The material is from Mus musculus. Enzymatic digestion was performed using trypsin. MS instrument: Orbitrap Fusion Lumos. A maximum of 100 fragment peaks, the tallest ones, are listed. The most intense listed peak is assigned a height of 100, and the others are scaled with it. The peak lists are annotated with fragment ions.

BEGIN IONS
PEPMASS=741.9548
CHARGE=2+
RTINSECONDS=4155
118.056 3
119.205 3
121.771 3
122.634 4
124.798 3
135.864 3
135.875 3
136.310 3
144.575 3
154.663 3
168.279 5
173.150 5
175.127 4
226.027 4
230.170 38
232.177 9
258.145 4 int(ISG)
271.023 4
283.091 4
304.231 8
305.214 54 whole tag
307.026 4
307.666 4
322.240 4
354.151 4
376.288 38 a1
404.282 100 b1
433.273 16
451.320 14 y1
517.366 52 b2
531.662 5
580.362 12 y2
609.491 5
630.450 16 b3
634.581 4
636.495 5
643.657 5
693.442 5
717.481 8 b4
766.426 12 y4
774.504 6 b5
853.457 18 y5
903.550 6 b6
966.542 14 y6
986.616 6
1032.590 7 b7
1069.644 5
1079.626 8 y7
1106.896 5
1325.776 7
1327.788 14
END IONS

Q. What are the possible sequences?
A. [TMTpro]-VIISGEEK[TMTpro]
Assignment confidence: very strong

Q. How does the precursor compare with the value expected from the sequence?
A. Error 0.0 ppm vs. calculated m/z 741.9548.